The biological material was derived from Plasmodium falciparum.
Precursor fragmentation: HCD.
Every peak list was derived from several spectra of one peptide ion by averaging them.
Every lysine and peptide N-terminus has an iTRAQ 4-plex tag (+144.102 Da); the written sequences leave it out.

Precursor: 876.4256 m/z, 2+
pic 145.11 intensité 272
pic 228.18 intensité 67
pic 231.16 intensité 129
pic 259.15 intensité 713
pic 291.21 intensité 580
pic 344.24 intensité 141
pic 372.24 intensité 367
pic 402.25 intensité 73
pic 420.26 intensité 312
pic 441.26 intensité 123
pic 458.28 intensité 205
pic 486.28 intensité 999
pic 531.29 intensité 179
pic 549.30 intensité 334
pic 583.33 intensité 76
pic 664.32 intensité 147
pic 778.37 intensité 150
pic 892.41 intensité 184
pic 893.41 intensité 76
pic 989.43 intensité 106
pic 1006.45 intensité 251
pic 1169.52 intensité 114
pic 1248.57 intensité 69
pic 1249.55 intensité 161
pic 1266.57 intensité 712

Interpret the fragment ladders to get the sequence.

Precursor record: m/z 876.4256 | charge 2+ | neutral mass 1750.837 Da.

y ladder (C-terminus first), start = water + proton (19.018):
y1 291.21: +272.19 = K(+144.10)
y2 420.26: +129.05 = E
y3 549.30: +129.04 = E
y4 664.32: +115.02 = D
y5 778.37: +114.05 = N
y6 892.41: +114.04 = N
y7 1006.45: +114.04 = N
y8 1169.52: +163.07 = Y
y9 1266.57: +97.05 = P
Step from the final y ion to the whole peptide (MH+): 485.27 = a stretch that the mass alone does not identify

Take a proton (1.007) as the start and read the b series from the N-terminus:
b1 259.15: +258.14 = N with the terminal +144.10
b2 372.24: +113.09 = L/I
b3 486.28: +114.04 = N
b4 583.33: +97.05 = P

Result: NLNPYNNNDEEK, 1750.837 Da (calculated). The steps do not tell L from I, so the letters chosen there are not shown by the ladders.

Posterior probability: 0.99
Peak labels: y1 at 291.21 | y2 at 420.26 | y3 at 549.30 | y4 at 664.32 | y5 at 778.37 | y6 at 892.41 | y7 at 1006.45 | y8 at 1169.52 | y9 at 1266.57 | b1 at 259.15 | b2 at 372.24 | b3 at 486.28 | b4 at 583.33 | y2-H2O at 402.25 | y3-H2O at 531.29 | y7-NH3 at 989.43 | y9-H2O at 1248.57 | y9-NH3 at 1249.55 | a1 at 231.16 | a2 at 344.24 | a3 at 458.28 | tag ion at 145.11 | y6 13C at 893.41